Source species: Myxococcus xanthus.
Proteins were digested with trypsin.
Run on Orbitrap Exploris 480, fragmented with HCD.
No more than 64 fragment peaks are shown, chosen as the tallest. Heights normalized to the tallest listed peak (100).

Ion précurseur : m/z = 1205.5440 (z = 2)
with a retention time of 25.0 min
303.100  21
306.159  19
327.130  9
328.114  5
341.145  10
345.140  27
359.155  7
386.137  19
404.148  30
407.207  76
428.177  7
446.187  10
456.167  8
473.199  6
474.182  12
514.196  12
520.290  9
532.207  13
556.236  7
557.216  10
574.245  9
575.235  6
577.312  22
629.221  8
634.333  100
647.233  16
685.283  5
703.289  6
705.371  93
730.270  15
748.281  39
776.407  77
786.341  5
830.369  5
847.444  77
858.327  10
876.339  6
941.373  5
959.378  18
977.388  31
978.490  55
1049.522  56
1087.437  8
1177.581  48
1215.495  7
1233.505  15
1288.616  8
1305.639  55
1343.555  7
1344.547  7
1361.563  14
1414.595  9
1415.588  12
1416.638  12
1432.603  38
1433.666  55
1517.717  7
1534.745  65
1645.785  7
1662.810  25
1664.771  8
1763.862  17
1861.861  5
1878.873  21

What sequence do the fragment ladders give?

Converting the precursor at m/z 1205.5440 (2+) to neutral mass gives 2409.073 Da.

Reading from the C-terminal end, the y series starts at water plus a proton (19.018):
y2 306.159: +287.141 = a gap that may be M + R, or T + W (this step gives no order)
y3 407.207: +101.048 = T
y4 520.290: +113.083 = L/I
y5 577.312: +57.022 = G
y6 634.333: +57.021 = G
y7 705.371: +71.038 = A
y8 776.407: +71.036 = A
y9 847.444: +71.037 = A
y10 978.490: +131.046 = M
y11 1049.522: +71.032 = A
y12 1177.581: +128.059 = Q
y13 1305.639: +128.058 = Q
y15 1534.745: +229.106 = a gap that may be Q + T (this step gives no order)
y16 1662.810: +128.065 = Q
y17 1763.862: +101.052 = T
y18 1878.873: +115.011 = D
Intact peptide (MH+) less the final y ion: 531.21 = residues not identified by this step

The b series goes from the N-terminus, and its starting value is a proton (1.007):
b ion 303.100: +302.093 = residues not identified by this step
b ion 404.148: +101.048 = T
b ion 532.207: +128.059 = Q
b ion 647.233: +115.026 = D
b ion 748.281: +101.048 = T
b ion 876.339: +128.058 = Q
b ion 977.388: +101.049 = T
b ion 1233.505: +256.117 = possibly Q + Q
b ion 1361.563: +128.058 = Q
b ion 1432.603: +71.040 = A

Given the precursor mass, the b ion at 977.388 and the y ion at 1305.639 break bonds that are 128.06 apart: Q

These singly charged ions give only part of the sequence: <gap 302.093>TQDTQTQQQAMAAAGGLT<gap 287.141>. I and L are not distinguished.

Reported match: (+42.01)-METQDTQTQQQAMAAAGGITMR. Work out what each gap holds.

302.093: (+42.01)-ME, 302.094 by calculation
287.141: MR, 287.142 by calculation
The peptide's calculated mass is 2409.072 Da.

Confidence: 0.99
Ion assignments: y2 = 306.159, y3 = 407.207, y4 = 520.290, y5 = 577.312, y6 = 634.333, y7 = 705.371, y8 = 776.407, y9 = 847.444, y10 = 978.490, y11 = 1049.522, y12 = 1177.581, y13 = 1305.639, y15 = 1534.745, y16 = 1662.810, y17 = 1763.862, y18 = 1878.873, b2 = 303.100, b3 = 404.148, b4 = 532.207, b5 = 647.233, b6 = 748.281, b7 = 876.339, b8 = 977.388, b10 = 1233.505, b11 = 1361.563, b12 = 1432.603, y13-NH3 = 1288.616, y15-NH3 = 1517.717, y16-NH3 = 1645.785, y18-NH3 = 1861.861, b3-H2O = 386.137, b4-H2O = 514.196, b5-H2O = 629.221, b6-H2O = 730.270, b7-H2O = 858.327, b8-H2O = 959.378, b9-H2O = 1087.437, b10-H2O = 1215.495, b11-H2O = 1343.555, b11-NH3 = 1344.547, b12-H2O = 1414.595, int. TQD-H2O = 327.130, int. ETQ-H2O = 341.145, int. TQD = 345.140, int. ETQ = 359.155, int. TQDT = 446.187, int. QDTQ = 473.199, int. ETQD = 474.182, b12-H2O iso1 = 1415.588